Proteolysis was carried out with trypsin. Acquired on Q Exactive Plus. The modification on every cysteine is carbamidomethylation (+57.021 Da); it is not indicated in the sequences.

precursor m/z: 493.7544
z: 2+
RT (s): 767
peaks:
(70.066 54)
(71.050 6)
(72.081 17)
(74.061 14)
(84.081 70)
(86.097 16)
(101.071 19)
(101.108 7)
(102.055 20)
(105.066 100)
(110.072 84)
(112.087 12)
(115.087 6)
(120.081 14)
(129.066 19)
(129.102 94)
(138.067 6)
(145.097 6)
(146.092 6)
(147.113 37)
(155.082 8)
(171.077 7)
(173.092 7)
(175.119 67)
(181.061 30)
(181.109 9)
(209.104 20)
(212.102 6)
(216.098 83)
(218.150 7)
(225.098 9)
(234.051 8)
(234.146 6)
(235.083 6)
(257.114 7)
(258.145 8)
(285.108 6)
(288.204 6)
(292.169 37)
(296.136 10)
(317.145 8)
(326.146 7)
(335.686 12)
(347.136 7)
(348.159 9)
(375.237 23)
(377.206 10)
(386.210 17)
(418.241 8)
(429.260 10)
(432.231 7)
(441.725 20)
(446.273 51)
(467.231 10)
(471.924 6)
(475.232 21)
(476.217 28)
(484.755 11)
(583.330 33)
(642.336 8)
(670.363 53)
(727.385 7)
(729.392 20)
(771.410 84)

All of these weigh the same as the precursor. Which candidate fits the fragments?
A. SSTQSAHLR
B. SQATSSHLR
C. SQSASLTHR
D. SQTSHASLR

D, that is, SQTSHASLR.

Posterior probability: 0.99
Ion assignments: y1 +R at 175.119, y2 +L at 288.204, y3 +S at 375.237, y4 +A at 446.273, y5 +H at 583.330, y5++ at 292.169, y6 +S at 670.363, y6++ at 335.686, y7 +T at 771.410, y7++ at 386.210, b2 +SQ at 216.098, b3 +T at 317.145, y7-H2O++ at 377.206, y8-NH3++ at 441.725, precursor-H2O++ at 484.755, HA-CO internal at 181.109, HA internal at 209.104, SH internal at 225.098, SHA internal at 296.136, TSH internal at 326.146, imm(T) at 74.061, imm(L/I) at 86.097, imm(Q) at 101.071, imm(H) at 110.072, imm(R-NH3) at 112.087